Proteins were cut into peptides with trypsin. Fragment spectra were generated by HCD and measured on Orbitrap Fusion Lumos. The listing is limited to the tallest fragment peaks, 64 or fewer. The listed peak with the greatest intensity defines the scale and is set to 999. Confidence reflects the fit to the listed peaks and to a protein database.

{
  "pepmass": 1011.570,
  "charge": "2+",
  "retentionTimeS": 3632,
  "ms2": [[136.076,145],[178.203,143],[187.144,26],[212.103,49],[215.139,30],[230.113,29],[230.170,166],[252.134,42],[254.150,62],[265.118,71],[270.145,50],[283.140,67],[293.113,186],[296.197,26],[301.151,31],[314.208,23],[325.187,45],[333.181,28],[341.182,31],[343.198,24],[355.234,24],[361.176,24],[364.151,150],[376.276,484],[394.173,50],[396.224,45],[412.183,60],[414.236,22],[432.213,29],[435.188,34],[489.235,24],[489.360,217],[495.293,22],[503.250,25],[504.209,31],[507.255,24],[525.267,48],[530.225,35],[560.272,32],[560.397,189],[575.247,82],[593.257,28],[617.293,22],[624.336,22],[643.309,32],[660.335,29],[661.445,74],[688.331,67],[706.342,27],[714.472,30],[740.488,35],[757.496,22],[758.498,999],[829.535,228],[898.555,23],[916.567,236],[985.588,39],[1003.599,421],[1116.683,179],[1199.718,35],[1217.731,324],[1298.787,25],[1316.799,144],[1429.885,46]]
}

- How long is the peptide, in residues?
  A total of 18 residues.

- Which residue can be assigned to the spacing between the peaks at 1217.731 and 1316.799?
  The gap amounts to 99.068; the matching residue is valine (V) at residue mass 99.068.

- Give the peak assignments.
  136.076: Y immonium | 187.144: int TL-CO | 212.103: int AGT-H2O | 215.139: int TL | 230.113: int AGT | 230.170: tag ion | 252.134: int APT-H2O | 265.118: a2 | 270.145: int APT | 293.113: b2 | 296.197: int TLV-H2O | 301.151: int AAGT | 314.208: int TLV | 341.182: int APTA | 343.198: int AGTL | 364.151: b3 | 376.276: y1 | 435.188: b4 | 489.360: y2 | 560.397: y3 | 575.247: b6-H2O | 593.257: b6 | 661.445: y4 | 688.331: b7-H2O | 706.342: b7 | 740.488: y5-H2O | 758.498: y5 | 829.535: y6 | 898.555: y7-H2O | 916.567: y7 | 985.588: y8-H2O | 1003.599: y8 | 1116.683: y9 | 1199.718: y10-H2O | 1217.731: y10 | 1298.787: y11-H2O | 1316.799: y11 | 1429.885: y12

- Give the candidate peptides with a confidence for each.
  YEAAGTLVTLSSAPTAIK(tmt)
Estimated confidence: 99%

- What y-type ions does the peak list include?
  y1, y2, y3, y4, y5, y6, y7, y8, y9, y10, y11 and y12.

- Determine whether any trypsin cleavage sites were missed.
  None.

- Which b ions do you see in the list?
  b2, b3, b4, b6 and b7.